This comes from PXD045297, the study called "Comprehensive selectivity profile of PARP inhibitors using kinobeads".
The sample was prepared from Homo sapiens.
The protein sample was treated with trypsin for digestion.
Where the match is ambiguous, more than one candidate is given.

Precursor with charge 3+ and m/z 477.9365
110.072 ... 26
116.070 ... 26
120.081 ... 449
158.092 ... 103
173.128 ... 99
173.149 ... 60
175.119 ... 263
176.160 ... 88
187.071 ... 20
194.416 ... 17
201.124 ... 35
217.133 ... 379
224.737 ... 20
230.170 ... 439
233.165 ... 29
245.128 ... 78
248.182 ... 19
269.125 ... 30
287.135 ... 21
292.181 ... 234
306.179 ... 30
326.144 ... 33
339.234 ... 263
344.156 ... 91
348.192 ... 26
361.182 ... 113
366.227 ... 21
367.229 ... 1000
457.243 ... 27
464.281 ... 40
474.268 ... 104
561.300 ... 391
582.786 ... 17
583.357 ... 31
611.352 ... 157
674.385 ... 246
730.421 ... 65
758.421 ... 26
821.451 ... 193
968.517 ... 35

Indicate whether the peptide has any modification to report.
Yes. To report: a TMT 6/10/11-plex tag on the N-terminus.

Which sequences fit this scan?
[TMT6plex]-HPFFLSLGER
Estimated confidence: 99%

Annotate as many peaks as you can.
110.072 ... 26 imm H
116.070 ... 26 none
120.081 ... 449 imm F
158.092 ... 103 y1-NH3
173.128 ... 99 internal LS-CO
173.149 ... 60 none
175.119 ... 263 y1
176.160 ... 88 none
187.071 ... 20 internal GE
194.416 ... 17 none
201.124 ... 35 internal LS
217.133 ... 379 internal PF-CO
224.737 ... 20 none
230.170 ... 439 cleaved tag
233.165 ... 29 none
245.128 ... 78 internal PF
248.182 ... 19 none
269.125 ... 30 none
287.135 ... 21 y2-NH3
292.181 ... 234 none
306.179 ... 30 b3++
326.144 ... 33 none
339.234 ... 263 a1
344.156 ... 91 y3-NH3
348.192 ... 26 internal FLS
361.182 ... 113 y3
366.227 ... 21 none
367.229 ... 1000 b1
457.243 ... 27 y4-NH3
464.281 ... 40 b2
474.268 ... 104 y4
561.300 ... 391 y5
582.786 ... 17 none
583.357 ... 31 a3
611.352 ... 157 b3
674.385 ... 246 y6
730.421 ... 65 a4
758.421 ... 26 b4
821.451 ... 193 y7
968.517 ... 35 y8

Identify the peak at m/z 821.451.
Ion: y7. m/z: 821.451. Corresponds to the last 7 residues (FLSLGER), charge 1+.

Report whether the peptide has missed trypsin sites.
Count: 0.